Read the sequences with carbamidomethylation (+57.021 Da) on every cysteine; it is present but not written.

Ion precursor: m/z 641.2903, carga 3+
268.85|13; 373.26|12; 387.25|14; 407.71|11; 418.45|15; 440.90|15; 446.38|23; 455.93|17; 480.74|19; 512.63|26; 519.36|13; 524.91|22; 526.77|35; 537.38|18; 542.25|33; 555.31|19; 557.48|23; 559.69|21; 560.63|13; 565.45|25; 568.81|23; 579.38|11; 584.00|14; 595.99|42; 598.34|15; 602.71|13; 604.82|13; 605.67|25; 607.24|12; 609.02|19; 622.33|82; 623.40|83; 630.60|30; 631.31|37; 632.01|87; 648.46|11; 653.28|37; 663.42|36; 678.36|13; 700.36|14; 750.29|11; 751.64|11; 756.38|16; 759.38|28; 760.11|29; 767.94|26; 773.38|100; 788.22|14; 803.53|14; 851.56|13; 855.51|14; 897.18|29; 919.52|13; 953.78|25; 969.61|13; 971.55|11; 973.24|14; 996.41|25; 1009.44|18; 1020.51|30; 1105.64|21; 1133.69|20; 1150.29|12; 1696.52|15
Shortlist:
  LCIPIGNTGCDVGETCR [0.99]
Formula: C76H128N24O28S3
Monoisotopic mass: 1920.8492 Da
Bonds covered: 5 of 16
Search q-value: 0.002
Observed mass: 1920.849 Da
Stretches of unproven order: L1-I3, P4-I5, G6-G9, C10-V12, E14-R17
Interpreted peaks: 387.25 -> b3 | 565.45 -> y4 | 568.81 -> y10-H2O^2+ | 579.38 -> b5-H2O | 622.33 -> y5 | 663.42 -> y12^2+ | 759.38 -> y14-H2O^2+ | 851.56 -> b8-H2O | 996.41 -> y8

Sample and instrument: The specimen is from Verticillium longisporum. enzyme=trypsin. Fragmentation by CID; spectra measured on LTQ Orbitrap Velos. MS2 resolution: low (0.5 m/z tolerance).